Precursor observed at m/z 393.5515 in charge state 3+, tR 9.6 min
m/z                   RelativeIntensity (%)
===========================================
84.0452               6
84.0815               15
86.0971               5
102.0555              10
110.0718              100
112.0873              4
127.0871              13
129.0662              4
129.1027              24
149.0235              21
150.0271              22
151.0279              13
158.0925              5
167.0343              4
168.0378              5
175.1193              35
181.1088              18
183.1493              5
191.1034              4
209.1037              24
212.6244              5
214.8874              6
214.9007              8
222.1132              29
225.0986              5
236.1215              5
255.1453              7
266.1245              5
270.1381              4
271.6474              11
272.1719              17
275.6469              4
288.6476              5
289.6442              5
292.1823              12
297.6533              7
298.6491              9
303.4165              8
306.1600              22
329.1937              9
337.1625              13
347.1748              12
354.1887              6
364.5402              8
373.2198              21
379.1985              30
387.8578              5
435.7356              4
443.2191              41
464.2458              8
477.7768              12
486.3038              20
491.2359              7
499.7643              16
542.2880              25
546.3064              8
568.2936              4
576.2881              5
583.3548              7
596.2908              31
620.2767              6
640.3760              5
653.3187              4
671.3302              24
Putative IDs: {"SHRASGPLTPR": 0.99}
Mods: none
Calculated mass: 1177.6316 Da
Precursor mass error: +0.9 ppm
Explained intensity: 40%
Bond coverage: 9 of 10
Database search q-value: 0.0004
Precursor neutral mass: 1177.633 Da
Order not fixed by the main ion series: A4-S5
Fragment matches: y_1 (175.1193) | y_2 (272.1719) | y_3 (373.2198) | y_4 (486.3038) | y_5 (583.3548) | y_5^2 (292.1823) | y_6 (640.3760) | y_9^2 (477.7768) | y_10^2 (546.3064) | y_10^3 (364.5402) | b_2 (225.0986) | b_3^2 (191.1034) | b_5^2 (270.1381) | b_6 (596.2908) | b_6^2 (298.6491) | b_7^2 (347.1748) | y_1-NH3 (158.0925) | y_2-NH3 (255.1453) | b_6-H2O^2 (289.6442) | a_6 (568.2936) | Imm-L/I (86.0971) | Imm-H (110.0718) | Imm-R-NH3 (112.0873)

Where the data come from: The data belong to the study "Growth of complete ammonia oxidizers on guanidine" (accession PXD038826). The sample comes from Candidatus Nitrospira inopinata. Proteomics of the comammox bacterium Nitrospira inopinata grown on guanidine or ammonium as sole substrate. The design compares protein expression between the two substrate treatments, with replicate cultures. Digestion: trypsin. Data were collected with HCD fragmentation on Q Exactive HF.